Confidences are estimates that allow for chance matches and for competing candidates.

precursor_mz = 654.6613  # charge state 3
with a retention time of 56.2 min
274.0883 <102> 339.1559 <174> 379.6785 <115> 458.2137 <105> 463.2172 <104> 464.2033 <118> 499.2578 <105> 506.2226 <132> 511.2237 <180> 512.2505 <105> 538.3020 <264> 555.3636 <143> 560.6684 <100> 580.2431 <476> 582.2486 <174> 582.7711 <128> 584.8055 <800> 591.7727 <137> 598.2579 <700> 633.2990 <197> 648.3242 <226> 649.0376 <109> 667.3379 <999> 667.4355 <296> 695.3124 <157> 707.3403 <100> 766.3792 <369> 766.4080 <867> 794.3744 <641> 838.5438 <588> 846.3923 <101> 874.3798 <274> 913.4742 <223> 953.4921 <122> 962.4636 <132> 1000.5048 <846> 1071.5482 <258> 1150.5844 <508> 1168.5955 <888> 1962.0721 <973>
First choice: ASHQSSPVPASFVEYTVR
Match confidence: 0.99
PTMs: none | Formula: C87H132N24O28 | Calculated mass: 1960.9643 Da | Explained intensity: 68% | Bond coverage: 10 of 17 | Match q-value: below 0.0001 | Neutral mass: 1960.962 Da | Order not fixed by the main ion series: A1-S5, Y15-R18
Matched peaks: b7-H2O 2+ (339.1559), internal-SFVE (463.2172), b5 (511.2237), y4 (538.3020), b6-H2O (580.2431), y10 2+ (584.8055), b6 (598.2579), b13 2+ (648.3242), y5 (667.3379), b7 (695.3124), a8 (766.3792), y6 (766.4080), b8 (794.3744), y7 (913.4742), b10 (962.4636), y8 (1000.5048), y9 (1071.5482), y10-H2O (1150.5844), y10 (1168.5955)

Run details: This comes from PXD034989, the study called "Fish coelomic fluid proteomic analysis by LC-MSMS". The proteins were cleaved with trypsin. The peptides were measured on timsTOF Pro.